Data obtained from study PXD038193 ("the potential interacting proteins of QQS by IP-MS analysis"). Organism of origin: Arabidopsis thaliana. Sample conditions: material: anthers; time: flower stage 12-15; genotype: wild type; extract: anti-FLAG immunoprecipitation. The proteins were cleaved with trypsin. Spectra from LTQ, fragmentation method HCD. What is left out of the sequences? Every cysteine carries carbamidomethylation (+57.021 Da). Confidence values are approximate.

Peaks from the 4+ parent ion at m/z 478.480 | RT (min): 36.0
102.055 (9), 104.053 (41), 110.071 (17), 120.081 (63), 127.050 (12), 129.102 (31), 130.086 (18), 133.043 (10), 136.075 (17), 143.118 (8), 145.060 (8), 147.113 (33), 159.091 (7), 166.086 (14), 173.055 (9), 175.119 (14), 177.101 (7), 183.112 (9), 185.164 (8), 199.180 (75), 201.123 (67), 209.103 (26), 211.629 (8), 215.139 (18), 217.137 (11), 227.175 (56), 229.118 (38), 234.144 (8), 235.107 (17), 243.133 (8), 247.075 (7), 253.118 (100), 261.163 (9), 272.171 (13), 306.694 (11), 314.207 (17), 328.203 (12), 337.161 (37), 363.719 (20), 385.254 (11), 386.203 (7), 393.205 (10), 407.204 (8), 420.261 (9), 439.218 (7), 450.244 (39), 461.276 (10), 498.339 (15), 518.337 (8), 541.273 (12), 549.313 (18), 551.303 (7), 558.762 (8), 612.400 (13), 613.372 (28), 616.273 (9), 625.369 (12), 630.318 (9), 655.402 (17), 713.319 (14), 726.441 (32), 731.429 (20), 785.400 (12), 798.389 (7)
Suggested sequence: AHQLVMDGFNWAHEQK (0.99)
Mods: none; Elemental formula: C85H123N25O24S; Matched intensity: 31%; Cleavages seen: 9 of 15; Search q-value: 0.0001; Order not shown by the fragments: A1-H2, G8-N10, W11-A12, H13-Q15
Peak annotations:
  147.113 y1
  541.273 y4
  798.389 y6
  558.762 y9^2
  616.273 y10^2
  209.103 b2
  337.161 b3
  450.244 b4
  549.313 b5
  129.102 y1-18
  130.086 y1-17
  386.203 y3-18
  102.055 imm(E)
  104.053 imm(M)
  110.071 imm(H)
  120.081 imm(F)
  159.091 imm(W)